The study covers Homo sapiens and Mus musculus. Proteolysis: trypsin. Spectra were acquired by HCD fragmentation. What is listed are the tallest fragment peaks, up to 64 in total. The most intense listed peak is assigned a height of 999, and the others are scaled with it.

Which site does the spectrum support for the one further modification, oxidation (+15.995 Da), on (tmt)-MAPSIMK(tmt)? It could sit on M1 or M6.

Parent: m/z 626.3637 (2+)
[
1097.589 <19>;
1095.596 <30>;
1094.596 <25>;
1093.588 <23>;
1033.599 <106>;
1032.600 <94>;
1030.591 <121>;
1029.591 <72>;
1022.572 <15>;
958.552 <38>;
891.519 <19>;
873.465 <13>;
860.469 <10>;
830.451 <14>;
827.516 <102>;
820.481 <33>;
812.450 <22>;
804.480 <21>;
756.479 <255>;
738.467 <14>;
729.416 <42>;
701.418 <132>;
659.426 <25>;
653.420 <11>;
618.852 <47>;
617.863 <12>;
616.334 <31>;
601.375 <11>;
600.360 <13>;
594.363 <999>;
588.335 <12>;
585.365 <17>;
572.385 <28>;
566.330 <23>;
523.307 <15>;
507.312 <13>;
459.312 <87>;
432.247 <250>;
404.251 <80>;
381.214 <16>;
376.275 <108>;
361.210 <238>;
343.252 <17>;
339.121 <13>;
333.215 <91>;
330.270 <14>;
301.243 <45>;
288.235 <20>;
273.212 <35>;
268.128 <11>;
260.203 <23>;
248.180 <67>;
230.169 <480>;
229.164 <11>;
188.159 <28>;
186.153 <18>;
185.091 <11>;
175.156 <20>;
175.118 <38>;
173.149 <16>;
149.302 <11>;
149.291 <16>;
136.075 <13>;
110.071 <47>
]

It is M6, and not M1, that fits b1 at 361.210, b2 at 432.247 and b5 at 729.416. The site is M6: (tmt)-MAPSIM(ox)K(tmt).

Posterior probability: 0.99
Annotation:
230.169: cleaved tag
333.215: a1
361.210: b1
376.275: y1
404.251: a2
432.247: b2
459.312: y2-CH4SO
523.307: y2
588.335: a4
594.363: precursor-CH4SO 2+
616.334: b4
659.426: y4-CH4SO
701.418: a5
729.416: b5
756.479: y5-CH4SO
812.450: b6-CH4SO
820.481: y5
827.516: y6-CH4SO
891.519: y6